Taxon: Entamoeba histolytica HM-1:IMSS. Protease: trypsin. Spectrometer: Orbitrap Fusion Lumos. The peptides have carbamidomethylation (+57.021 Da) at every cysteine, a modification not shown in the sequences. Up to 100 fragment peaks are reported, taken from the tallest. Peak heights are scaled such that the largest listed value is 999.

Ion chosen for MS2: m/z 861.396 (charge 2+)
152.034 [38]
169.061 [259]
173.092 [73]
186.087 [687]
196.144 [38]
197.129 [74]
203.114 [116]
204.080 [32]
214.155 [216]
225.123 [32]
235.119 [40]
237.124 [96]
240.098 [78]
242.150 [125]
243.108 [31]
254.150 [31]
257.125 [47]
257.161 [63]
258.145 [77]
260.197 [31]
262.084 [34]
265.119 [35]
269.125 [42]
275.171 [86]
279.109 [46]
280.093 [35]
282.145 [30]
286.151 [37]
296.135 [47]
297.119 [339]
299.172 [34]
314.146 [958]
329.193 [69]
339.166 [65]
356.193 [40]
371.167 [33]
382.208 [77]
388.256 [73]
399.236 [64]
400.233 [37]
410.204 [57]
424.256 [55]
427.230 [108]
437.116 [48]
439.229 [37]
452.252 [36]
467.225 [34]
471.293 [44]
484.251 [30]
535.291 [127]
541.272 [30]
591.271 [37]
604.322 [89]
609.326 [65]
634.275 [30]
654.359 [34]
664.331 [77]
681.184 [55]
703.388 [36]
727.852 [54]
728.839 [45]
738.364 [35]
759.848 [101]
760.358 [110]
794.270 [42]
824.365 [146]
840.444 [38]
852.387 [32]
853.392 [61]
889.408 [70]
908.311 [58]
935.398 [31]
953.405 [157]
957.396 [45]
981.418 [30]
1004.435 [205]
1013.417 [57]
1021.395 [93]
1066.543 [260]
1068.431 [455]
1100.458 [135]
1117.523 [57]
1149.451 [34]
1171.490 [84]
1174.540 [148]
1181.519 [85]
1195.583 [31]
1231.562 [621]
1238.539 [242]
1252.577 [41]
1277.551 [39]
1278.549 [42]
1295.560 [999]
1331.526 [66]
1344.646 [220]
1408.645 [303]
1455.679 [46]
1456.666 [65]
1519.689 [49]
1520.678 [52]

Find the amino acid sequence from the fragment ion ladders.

With a charge of 2+, the precursor at m/z 861.396 amounts to 1720.777 Da as a neutral molecule.

From a start of water plus a proton (19.018), the y ions read from the C-terminal end:
y2 275.171: +256.153 = a gap that may be K + Q (this step gives no order)
y3 388.256: +113.085 = L/I
y4 535.291: +147.035 = M(+15.99)
y5 664.331: +129.040 = E
y6 824.365: +160.034 = C(+57.02)
y7 953.405: +129.040 = E
y8 1068.431: +115.026 = D
y9 1181.519: +113.088 = L/I
y10 1238.539: +57.020 = G
y11 1295.560: +57.021 = G
y12 1408.645: +113.085 = L/I
Step from the final y ion to the whole peptide (MH+): 313.14 = residues left unassigned

b series, N-terminal end first, starting from the mass of a proton (1.007):
b2 186.087: +185.080 = a gap that may be A + N, or G + Q (this step gives no order)
b3 314.146: +128.059 = Q
b4 427.230: +113.084 = L/I
b5 484.251: +57.021 = G
b6 541.272: +57.021 = G
b7 654.359: +113.087 = L/I

That gives [185.080]QLGGLDECEM(+15.99)L[256.153]; these steps do not settle the rest. Any L could be I.

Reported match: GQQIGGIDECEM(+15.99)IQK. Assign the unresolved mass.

GQ weighs 185.080, for the gap of 185.080.
QK weighs 256.154, for the gap of 256.153.
The whole peptide comes to 1720.776 Da, against 1720.777 measured.

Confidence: very high
Matched peaks: 275.17 -> y2 | 388.26 -> y3 | 535.29 -> y4 | 664.33 -> y5 | 824.37 -> y6 | 953.41 -> y7 | 1068.43 -> y8 | 1181.52 -> y9 | 1238.54 -> y10 | 1295.56 -> y11 | 1408.65 -> y12 | 186.09 -> b2 | 314.15 -> b3 | 427.23 -> b4 | 484.25 -> b5 | 541.27 -> b6 | 654.36 -> b7 | 257.16 -> y2-H2O | 258.15 -> y2-NH3 | 471.29 -> y4-CH4SO | 889.41 -> y7-CH4SO | 935.40 -> y7-H2O | 1004.44 -> y8-CH4SO | 1117.52 -> y9-CH4SO | 1174.54 -> y10-CH4SO | 1231.56 -> y11-CH4SO | 1277.55 -> y11-H2O | 1344.65 -> y12-CH4SO | 1519.69 -> y13-NH3 | 759.85 -> y13-H2O++ | 169.06 -> b2-NH3 | 296.14 -> b3-H2O | 297.12 -> b3-NH3 | 410.20 -> b4-NH3 | 467.23 -> b5-NH3 | 286.15 -> a3 | 399.24 -> a4 | 852.39 -> precursor-H2O++ | 214.16 -> int QI-CO | 242.15 -> int QI | 257.13 -> int QQ | 299.17 -> int QIG | 356.19 -> int QIGG | 437.12 -> int CEM(+15.99) | 1278.55 -> y11-H2O iso1